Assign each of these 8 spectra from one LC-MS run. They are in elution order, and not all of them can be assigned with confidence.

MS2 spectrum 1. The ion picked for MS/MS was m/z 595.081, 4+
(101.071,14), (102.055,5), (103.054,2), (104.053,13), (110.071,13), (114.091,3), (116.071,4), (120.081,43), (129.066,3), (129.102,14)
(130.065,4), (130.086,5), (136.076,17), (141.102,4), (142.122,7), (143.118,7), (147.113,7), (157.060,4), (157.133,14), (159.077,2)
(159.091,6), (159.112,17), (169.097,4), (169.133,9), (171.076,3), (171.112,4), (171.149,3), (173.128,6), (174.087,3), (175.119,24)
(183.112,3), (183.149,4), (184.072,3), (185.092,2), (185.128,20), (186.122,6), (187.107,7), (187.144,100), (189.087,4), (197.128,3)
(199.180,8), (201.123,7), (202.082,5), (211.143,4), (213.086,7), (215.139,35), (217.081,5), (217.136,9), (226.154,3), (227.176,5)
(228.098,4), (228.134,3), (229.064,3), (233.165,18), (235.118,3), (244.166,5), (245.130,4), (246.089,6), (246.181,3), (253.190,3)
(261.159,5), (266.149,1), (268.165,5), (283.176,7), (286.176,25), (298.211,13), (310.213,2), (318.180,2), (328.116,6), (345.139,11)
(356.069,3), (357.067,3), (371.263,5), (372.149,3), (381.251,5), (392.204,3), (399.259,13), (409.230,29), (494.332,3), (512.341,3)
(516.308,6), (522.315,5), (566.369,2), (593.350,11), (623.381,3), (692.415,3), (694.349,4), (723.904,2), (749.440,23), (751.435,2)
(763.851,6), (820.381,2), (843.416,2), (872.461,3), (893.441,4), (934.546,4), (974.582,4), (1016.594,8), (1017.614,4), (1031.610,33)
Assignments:
175.119	y1
409.230	y3
522.315	y4
593.350	y5
692.415	y6
749.440	y7
1031.610	y9
516.308	y9^2
723.904	y14^2
215.139	b2
286.176	b3
399.259	b4
512.341	b5
392.204	y3-17
197.128	b2-18
268.165	b3-18
381.251	b4-18
494.332	b5-18
187.144	a2
371.263	a4
143.118	internal GL-28
157.133	internal IA-28
159.077	internal TG
171.076	internal ST-18
171.112	internal GL
174.087	internal NS-28
183.149	internal LP-28
184.072	internal NS-18
185.128	internal IA
189.087	internal ST
199.180	internal LI-28
202.082	internal NS
211.143	internal LP
217.136	internal IM-28
227.176	internal LI
228.134	internal GVA
235.118	internal PH
245.130	internal IM
246.089	internal MN
283.176	internal PK[Carbamidomethyl]
298.211	internal IAL
104.053	Imm-M
110.071	Imm-H
Sequences that fit:
  TIALIMNSSGSTGLPK[Carbamidomethyl]GVALPHR: 0.75

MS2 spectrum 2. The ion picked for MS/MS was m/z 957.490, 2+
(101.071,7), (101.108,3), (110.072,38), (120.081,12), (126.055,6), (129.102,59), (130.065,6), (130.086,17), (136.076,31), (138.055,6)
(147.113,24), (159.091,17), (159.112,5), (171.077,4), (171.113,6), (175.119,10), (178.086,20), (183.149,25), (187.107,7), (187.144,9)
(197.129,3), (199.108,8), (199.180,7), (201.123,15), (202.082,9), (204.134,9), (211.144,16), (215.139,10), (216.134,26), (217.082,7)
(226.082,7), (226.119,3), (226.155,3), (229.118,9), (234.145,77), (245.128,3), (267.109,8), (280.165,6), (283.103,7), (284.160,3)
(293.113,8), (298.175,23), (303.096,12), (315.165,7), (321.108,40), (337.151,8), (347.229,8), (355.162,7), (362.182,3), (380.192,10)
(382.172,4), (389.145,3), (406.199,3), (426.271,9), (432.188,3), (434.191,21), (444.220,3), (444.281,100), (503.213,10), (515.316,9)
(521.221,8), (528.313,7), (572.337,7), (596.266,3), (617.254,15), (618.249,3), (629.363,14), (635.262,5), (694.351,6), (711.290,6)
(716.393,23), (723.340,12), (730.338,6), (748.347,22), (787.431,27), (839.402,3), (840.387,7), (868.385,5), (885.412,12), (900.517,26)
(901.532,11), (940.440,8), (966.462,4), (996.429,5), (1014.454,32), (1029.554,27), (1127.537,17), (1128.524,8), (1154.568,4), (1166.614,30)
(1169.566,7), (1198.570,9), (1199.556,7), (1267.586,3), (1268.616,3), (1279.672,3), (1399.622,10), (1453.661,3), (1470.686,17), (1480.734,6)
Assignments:
147.113	y1
234.145	y2
347.229	y3
444.281	y4
515.316	y5
572.337	y6
629.363	y7
716.393	y8
787.431	y9
900.517	y10
1029.554	y11
1166.614	y12
321.108	b2
434.191	b3
521.221	b4
635.262	b5
748.347	b6
885.412	b7
1014.454	b8
1127.537	b9
1198.570	b10
1470.686	b14
129.102	y1-18
130.086	y1-17
216.134	y2-18
426.271	y4-18
303.096	b2-18
503.213	b4-18
617.254	b5-18
730.338	b6-18
868.385	b7-17
996.429	b8-18
1267.586	b11-18
1453.661	b14-17
178.086	a1
293.113	a2
406.199	a3
183.149	internal PL-28
201.123	internal LS
202.082	internal SN
211.144	internal PL
226.119	internal GAP
229.118	internal DL
267.109	internal HE
280.165	internal PLS-18
298.175	internal PLS
315.165	internal LSN
362.182	internal LHE-18
380.192	internal LHE
101.108	Imm-K
110.072	Imm-H
136.076	Imm-Y
Sequences that fit:
  [Acetyl]-YDLSNLHEIASGGAPLSK: 0.90

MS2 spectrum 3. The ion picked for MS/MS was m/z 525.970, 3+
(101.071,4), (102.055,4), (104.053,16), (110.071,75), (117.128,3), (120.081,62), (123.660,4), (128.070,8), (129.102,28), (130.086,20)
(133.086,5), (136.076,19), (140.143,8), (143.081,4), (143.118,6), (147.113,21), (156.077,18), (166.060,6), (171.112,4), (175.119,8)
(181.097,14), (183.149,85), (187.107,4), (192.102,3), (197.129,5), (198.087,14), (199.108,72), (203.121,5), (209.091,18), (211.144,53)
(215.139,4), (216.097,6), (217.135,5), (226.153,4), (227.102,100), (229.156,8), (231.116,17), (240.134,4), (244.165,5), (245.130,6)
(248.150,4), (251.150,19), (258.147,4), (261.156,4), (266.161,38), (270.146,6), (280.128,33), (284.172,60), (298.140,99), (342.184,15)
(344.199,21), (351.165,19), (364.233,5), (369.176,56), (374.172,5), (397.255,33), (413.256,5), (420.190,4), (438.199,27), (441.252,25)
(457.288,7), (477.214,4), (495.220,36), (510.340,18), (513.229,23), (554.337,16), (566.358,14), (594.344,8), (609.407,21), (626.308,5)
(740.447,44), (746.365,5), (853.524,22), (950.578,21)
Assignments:
147.113	y1
284.172	y2
397.255	y3
510.340	y4
609.407	y5
740.447	y6
853.524	y7
950.578	y8
227.102	b2
298.140	b3
369.176	b4
513.229	b6
626.308	b7
129.102	y1-18
130.086	y1-17
266.161	y2-18
209.091	b2-18
280.128	b3-18
351.165	b4-18
438.199	b5-18
495.220	b6-18
128.070	a1
199.108	a2
270.146	a3
143.081	internal AA
143.118	internal GL-28
171.112	internal GL
183.149	internal LP-28
198.087	internal ASG-18
203.121	internal MV-28
211.144	internal LP
216.097	internal ASG
217.135	internal LM-28
231.116	internal MV
240.134	internal SGL-18
245.130	internal LM
251.150	internal IH
258.147	internal SGL
342.184	internal PLM
344.199	internal LMV
364.233	internal IIH
441.252	internal PLMV
554.337	internal PLMVI
102.055	Imm-E
104.053	Imm-M
110.071	Imm-H
Sequences that fit:
  [Delta:H(2)C(2)]-EAAASGLPLMVIIHK: 0.90

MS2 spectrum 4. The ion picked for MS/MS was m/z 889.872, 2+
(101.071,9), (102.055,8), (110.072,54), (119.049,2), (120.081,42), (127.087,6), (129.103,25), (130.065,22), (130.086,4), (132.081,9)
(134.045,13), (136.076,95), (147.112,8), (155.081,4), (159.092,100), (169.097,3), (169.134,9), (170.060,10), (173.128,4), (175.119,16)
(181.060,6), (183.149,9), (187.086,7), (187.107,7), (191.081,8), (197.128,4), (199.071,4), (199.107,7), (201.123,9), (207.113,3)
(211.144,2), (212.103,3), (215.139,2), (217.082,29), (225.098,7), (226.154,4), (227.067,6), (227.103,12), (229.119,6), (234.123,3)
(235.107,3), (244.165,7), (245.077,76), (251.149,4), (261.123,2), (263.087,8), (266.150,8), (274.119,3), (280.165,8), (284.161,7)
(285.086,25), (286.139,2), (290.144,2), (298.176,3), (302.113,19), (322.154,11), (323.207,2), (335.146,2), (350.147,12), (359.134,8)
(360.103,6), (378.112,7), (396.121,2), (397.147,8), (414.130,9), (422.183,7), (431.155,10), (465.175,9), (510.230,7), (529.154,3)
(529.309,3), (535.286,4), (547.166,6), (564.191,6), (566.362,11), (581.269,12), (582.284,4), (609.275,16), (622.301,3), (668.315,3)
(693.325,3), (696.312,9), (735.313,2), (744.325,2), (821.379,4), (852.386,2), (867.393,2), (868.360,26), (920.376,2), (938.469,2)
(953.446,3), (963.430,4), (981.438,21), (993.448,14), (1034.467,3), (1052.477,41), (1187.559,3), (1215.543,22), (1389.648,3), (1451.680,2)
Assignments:
134.045	y1
263.087	y2
378.112	y3
564.191	y4
359.134	b3
609.275	b5
696.312	b6
868.360	b8
981.438	b9
1052.477	b10
1215.543	b11
245.077	y2-18
360.103	y3-18
735.313	b7-18
963.430	b9-18
1034.467	b10-18
668.315	a6
953.446	a9
201.123	internal DI-28
207.113	internal AY-28
225.098	internal HS
229.119	internal DI
235.107	internal AY
251.149	internal LH
274.119	internal WD-28
286.139	internal GDI
302.113	internal WD
322.154	internal YW-28
350.147	internal YW
397.147	internal HSGD
431.155	internal WDE
465.175	internal YWD
102.055	Imm-E
110.072	Imm-H
136.076	Imm-Y
159.092	Imm-W
Sequences that fit:
  DGWLHSGDIAYWDED: 0.50
  DGWLHSGDLAYWDED: 0.50

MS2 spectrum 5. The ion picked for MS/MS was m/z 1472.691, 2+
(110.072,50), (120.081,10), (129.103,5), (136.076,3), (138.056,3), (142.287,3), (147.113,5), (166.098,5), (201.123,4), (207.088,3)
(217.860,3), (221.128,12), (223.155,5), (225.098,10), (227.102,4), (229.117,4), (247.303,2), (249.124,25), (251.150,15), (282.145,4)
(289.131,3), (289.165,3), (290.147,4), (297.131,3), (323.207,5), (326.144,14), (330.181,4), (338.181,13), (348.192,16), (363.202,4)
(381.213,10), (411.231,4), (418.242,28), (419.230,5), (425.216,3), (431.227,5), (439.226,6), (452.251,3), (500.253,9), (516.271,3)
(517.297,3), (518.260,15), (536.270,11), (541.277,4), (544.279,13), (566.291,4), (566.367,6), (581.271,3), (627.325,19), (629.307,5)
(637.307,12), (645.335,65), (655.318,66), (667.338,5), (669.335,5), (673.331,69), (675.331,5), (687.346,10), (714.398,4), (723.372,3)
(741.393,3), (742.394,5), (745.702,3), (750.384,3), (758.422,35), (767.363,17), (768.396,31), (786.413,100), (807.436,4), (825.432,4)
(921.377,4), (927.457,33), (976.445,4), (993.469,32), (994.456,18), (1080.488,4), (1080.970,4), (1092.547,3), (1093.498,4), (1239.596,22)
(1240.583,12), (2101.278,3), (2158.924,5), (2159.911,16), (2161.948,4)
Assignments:
147.113	y1
418.242	y3
767.363	y6
993.469	y8
1092.547	y9
1239.596	y10
249.124	b2
348.192	b3
536.270	b5
673.331	b6
786.413	b7
129.103	y1-18
976.445	y8-17
330.181	b3-18
431.227	b4-18
518.260	b5-18
655.318	b6-18
768.396	b7-18
221.128	a2
645.335	a6
758.422	a7
201.123	internal VT
207.088	internal SH-18
223.155	internal HL-28
225.098	internal SH
227.102	internal PE
251.150	internal HL
326.144	internal TSH
338.181	internal SHL
425.216	internal VTSH
110.072	Imm-H
120.081	Imm-F
136.076	Imm-Y
Sequences that fit:
  TFVTSHLPPGFNEYDFVPESFDRDK: 0.90

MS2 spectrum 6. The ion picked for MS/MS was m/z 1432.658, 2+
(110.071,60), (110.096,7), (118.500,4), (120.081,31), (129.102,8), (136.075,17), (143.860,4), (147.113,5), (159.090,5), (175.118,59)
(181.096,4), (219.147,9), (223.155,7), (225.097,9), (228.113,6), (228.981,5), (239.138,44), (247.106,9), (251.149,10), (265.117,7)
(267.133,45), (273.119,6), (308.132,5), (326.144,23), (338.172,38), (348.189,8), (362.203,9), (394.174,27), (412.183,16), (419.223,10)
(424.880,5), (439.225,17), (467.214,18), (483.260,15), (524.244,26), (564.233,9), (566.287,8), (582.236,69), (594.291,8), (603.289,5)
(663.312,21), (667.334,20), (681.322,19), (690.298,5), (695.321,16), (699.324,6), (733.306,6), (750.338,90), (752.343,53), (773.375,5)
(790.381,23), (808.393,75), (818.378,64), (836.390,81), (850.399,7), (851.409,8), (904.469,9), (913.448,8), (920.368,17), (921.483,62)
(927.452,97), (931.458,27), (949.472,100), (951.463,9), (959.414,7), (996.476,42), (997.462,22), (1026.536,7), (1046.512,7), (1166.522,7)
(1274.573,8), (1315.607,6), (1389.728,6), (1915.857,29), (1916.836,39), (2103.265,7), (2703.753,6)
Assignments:
175.118	y1
524.244	y4
750.338	y6
996.476	y8
1274.573	y10
1915.857	y16
265.117	b2
412.183	b3
699.324	b6
836.390	b7
949.472	b8
1046.512	b9
273.119	y2-17
733.306	y6-17
247.106	b2-18
394.174	b3-18
594.291	b5-18
681.322	b6-18
818.378	b7-18
931.458	b8-18
808.393	a7
921.483	a8
223.155	internal HL-28
225.097	internal SH
251.149	internal HL
308.132	internal TSH-18
326.144	internal TSH
348.189	internal TFV
439.225	internal TSHL
110.071	Imm-H
120.081	Imm-F
136.075	Imm-Y
Sequences that fit:
  YTFVTSHLPPGFNEYDFVPESFDR: 0.90

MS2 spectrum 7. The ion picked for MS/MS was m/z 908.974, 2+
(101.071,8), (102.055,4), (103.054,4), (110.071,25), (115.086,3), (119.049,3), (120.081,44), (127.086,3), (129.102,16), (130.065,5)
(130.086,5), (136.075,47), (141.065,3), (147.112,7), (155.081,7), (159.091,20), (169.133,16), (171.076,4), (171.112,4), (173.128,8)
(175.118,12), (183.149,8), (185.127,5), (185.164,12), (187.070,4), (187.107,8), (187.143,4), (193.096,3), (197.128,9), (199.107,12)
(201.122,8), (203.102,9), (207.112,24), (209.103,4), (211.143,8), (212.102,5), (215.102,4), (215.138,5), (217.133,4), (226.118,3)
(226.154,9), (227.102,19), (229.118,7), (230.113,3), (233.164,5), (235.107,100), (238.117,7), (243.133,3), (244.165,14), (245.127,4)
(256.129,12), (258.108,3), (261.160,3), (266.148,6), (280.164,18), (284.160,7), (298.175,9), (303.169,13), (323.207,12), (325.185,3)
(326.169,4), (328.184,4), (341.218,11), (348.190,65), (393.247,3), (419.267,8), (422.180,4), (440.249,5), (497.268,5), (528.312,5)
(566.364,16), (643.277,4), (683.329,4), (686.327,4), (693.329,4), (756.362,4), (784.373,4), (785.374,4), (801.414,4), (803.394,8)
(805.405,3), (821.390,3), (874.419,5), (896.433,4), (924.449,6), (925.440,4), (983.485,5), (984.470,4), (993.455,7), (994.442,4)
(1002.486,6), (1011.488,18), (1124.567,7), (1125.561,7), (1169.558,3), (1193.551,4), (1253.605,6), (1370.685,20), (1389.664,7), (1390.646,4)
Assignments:
497.268	y4
683.329	y6
784.373	y7
1002.486	y9
1370.685	y13
235.107	b2
348.190	b3
229.118	y2-18
984.470	y9-18
207.112	a2
238.117	internal PGT-18
256.129	internal PGT
440.249	internal PGTIA
102.055	Imm-E
110.071	Imm-H
120.081	Imm-F
136.075	Imm-Y
Sequences that fit:
  YALVPGTIAFTDAHIEV: 0.75

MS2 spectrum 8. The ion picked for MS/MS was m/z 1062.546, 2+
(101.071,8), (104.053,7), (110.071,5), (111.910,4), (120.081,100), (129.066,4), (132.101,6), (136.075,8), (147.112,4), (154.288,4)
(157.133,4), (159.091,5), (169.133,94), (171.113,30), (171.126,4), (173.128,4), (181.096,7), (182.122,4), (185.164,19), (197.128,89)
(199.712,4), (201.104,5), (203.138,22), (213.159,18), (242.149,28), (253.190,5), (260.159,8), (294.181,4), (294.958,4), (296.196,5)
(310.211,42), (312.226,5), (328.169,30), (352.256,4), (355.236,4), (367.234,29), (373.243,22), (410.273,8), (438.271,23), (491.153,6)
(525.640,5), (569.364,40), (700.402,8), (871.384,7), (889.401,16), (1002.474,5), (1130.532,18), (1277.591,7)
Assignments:
132.101	y1
203.138	y2
260.159	y3
373.243	y4
569.364	y6
700.402	y7
213.159	b2
312.226	b3
889.401	b8
1002.474	b9
1130.532	b10
242.149	y3-18
871.384	b8-18
185.164	a2
310.211	internal PVL
328.169	internal MPV
367.234	internal PVLG
438.271	internal PVLGA
491.153	internal C[Carbamidomethyl]SEN
101.071	Imm-Q
104.053	Imm-M
120.081	Imm-F
Sequences that fit:
  IVVC[Carbamidomethyl]SENSLQFFMPVLGAL: 0.99

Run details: Enzymatic digestion was performed using trypsin. Measured on Q Exactive (HCD).